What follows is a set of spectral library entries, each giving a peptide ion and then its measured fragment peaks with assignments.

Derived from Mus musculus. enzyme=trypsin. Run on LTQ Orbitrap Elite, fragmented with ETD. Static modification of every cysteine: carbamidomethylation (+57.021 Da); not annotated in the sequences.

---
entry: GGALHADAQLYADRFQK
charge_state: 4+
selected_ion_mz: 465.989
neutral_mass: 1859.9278
peak_list:
  131.0943: 10  # z1
  147.1131: 9  # y1
  159.1004: 18
  203.1137: 13  # c3
  259.1525: 69  # z2
  316.1972: 35  # c4
  374.6971: 24  # z6^2+
  406.2209: 52  # z3
  409.2436: 17
  453.2570: 59  # c5
  456.2283: 38  # z7^2+
  512.7691: 30  # z8^2+
  524.2933: 44  # c6
  557.7858: 17  # c11^2+
  562.3228: 29  # z4
  576.8008: 13  # z9^2+
  577.6271: 14  # z15^3+
  593.3066: 13  # c12^2+
  596.6354: 12  # z16^3+
  601.3179: 13
  639.3230: 24  # c7
  650.8161: 32  # c13^2+
  669.8321: 46  # z11^2+
  676.3811: 10
  677.3477: 11  # z5
  699.3718: 15
  699.8578: 22
  705.3499: 54  # z12^2+
  710.3577: 18  # c8
  713.3613: 12
  728.8685: 57  # c14^2+
  748.3909: 18  # z6
  773.8793: 34  # z13^2+
  802.4019: 78  # c15^2+
  830.4199: 15  # z14^2+
  830.9239: 17  # z14^2+ isotope
  838.4166: 28  # c9
  844.4254: 15
  844.9261: 17
  851.4688: 11
  865.4847: 9
  865.9474: 33  # z15^2+
  866.4351: 100  # c16^2+
  894.9540: 13
  895.4549: 16
  900.9805: 14
  901.9619: 29
  951.4979: 28  # c10
  1025.5360: 11  # z8+H
  1114.5524: 13  # c11
  1185.6006: 9  # c12
  1186.6005: 10  # c12 isotope
  1224.6346: 10  # z10+H
  1300.6393: 12  # c13
  1301.6301: 14
  1339.6677: 19  # z11+H
  1410.7031: 19  # z12+H
  1457.7354: 20
  1547.7825: 12
  1548.7556: 12
  1604.7949: 18
  1660.8184: 10
  1731.8774: 16  # z15+H
  1732.8733: 27  # z15+H isotope
Assignment confidence: 99%

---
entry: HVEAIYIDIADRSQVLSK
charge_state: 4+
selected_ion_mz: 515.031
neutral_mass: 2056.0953
peak_list:
  173.4607: 11
  218.1261: 15  # z2
  234.1453: 11  # y2
  254.1612: 42  # c2
  331.2097: 19  # z3
  383.2033: 43  # c3
  401.2386: 65  # z7^2+
  410.2260: 10
  430.2786: 100  # z4
  454.2401: 24  # c4
  458.7523: 29  # z8^2+
  494.2706: 17  # z9^2+
  550.8112: 23  # z10^2+
  558.3362: 42  # z5
  558.8225: 10
  567.3244: 30  # c5
  608.3264: 61  # z11^2+
  616.3364: 23
  645.3682: 20  # z6
  665.3679: 8
  666.7014: 11
  707.3771: 24  # c12^2+
  713.3589: 9
  746.3986: 24  # z13^2+
  750.8939: 38  # c13^2+
  771.9335: 11
  802.4792: 20  # z7+H
  802.9417: 20  # z14^2+
  803.4520: 26
  811.4546: 9
  814.9229: 85  # c14^2+
  838.4615: 27  # z15^2+
  838.9608: 33  # z15^2+ isotope
  843.4705: 62  # c7
  864.4543: 16  # c15^2+
  864.9572: 20  # c15^2+ isotope
  899.4933: 10
  902.9805: 32  # z16^2+
  917.4997: 13  # z8+H
  920.9995: 12  # c16^2+
  921.5056: 15  # c16^2+ isotope
  953.0238: 8
  958.4947: 23  # c8
  964.5186: 33  # c17^2+
  965.0157: 49  # c17^2+ isotope
  988.5363: 9  # z9+H
  999.0468: 8
  1000.0462: 19
  1071.5892: 12  # c9
  1072.5747: 10
  1101.6194: 10  # z10+H
  1142.6168: 21  # c10
  1216.6548: 25  # z11+H
  1257.6461: 39  # c11
  1492.8134: 10
  1493.7902: 8
  1501.7920: 11
  1606.8608: 8
  1612.8157: 9
  1629.8475: 21
  1676.9198: 9  # z15+H
  1677.9344: 11  # z15+H isotope
  1806.9655: 12
  1930.0129: 10
Assignment confidence: 99%

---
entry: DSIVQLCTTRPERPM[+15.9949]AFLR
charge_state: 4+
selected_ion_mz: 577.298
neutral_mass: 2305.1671
peak_list:
  128.2841: 8
  128.3395: 8
  131.0942: 8
  148.9530: 8
  159.1001: 67  # z1
  173.4547: 30
  173.4729: 14
  175.1193: 8  # y1
  272.1849: 14  # z2
  445.7431: 78  # z7^2+
  460.2513: 8
  510.2692: 17  # z8^2+
  560.3043: 10  # c5
  631.3209: 12
  636.8432: 14  # z10^2+
  637.3353: 10  # z5
  638.3310: 11  # z5+H
  673.3956: 9  # c6
  697.0426: 9
  702.3568: 11
  725.7174: 14  # z18^3+
  726.0461: 21  # z18^3+ isotope
  739.7300: 44
  749.3988: 21
  749.7267: 49
  772.8948: 19
  833.4250: 11  # c7
  835.4330: 8
  835.9469: 12  # c14^2+
  864.9435: 8
  865.4424: 15
  866.4566: 10
  874.4500: 10  # z14^2+
  891.4835: 30
  944.9807: 8  # c16^2+
  945.4783: 14  # c16^2+ isotope
  968.0027: 10
  968.4744: 8
  988.5173: 21
  1018.5020: 20  # c17^2+
  1020.5286: 9  # z8+H
  1025.5184: 8
  1035.5297: 10  # c9
  1036.5465: 10
  1045.0577: 18
  1053.0416: 14
  1073.5455: 7
  1075.0457: 70  # c18^2+
  1075.5488: 100  # c18^2+ isotope
  1080.5570: 12
  1088.0605: 8  # z18^2+
  1088.5635: 22
  1089.0758: 34
  1089.5494: 27
  1104.0660: 15
  1109.5975: 46
  1115.6060: 10
  1116.5880: 15  # z9
  1117.0665: 23
  1123.0872: 14
  1124.0978: 34
  1124.5786: 78
  1288.6702: 12  # c11
  1417.7109: 64  # c12
Assignment confidence: 99%

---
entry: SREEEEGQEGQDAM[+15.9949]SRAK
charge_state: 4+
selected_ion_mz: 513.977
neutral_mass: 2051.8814
peak_list:
  131.0933: 18  # z1
  148.9523: 15
  173.4660: 21
  202.1316: 50  # z2
  217.1517: 35
  261.1667: 100  # c2
  346.1945: 28
  358.2320: 35  # z3
  389.6844: 52  # z7^2+
  390.2132: 74  # c3
  391.2092: 14
  453.7120: 39  # z8^2+
  482.2230: 27  # z9^2+
  490.2309: 47
  519.2540: 56  # c4
  546.7446: 43  # z10^2+
  554.7530: 25
  604.2803: 84
  639.2812: 14  # z12^2+
  639.7839: 18  # z12^2+ isotope
  647.2981: 62
  648.2945: 95  # c5
  650.9542: 16
  665.3012: 53
  703.8052: 67  # z13^2+
  711.8127: 94
  733.3265: 49
  768.3279: 55  # z14^2+
  771.9092: 22
  776.8346: 16
  777.3380: 21  # c6
  778.3544: 27  # z7
  779.3643: 31  # z7+H
  805.3228: 22  # c14^2+
  832.8451: 39  # z15^2+
  833.3504: 70  # c7-H
  840.8585: 26
  841.3578: 32
  848.8375: 44  # c15^2+
  849.3404: 56  # c15^2+ isotope
  897.3690: 77  # z16^2+
  905.3785: 34
  926.8901: 63  # c16^2+
  962.4179: 99  # c8
  962.9067: 53
  976.4215: 16
  976.9095: 19
  996.9343: 22
  997.9337: 88
  1047.4385: 29
  1091.4445: 27  # c9
  1092.4724: 16  # z10
  1093.4761: 30
  1148.4851: 25  # c10
  1149.4696: 20
  1276.5303: 53  # c11
  1407.5851: 18
  1408.6057: 18
  1665.6733: 17
  1666.6808: 19
  1794.7281: 19
  1795.7546: 17
  1924.7994: 15
  1995.8402: 14
Assignment confidence: 99%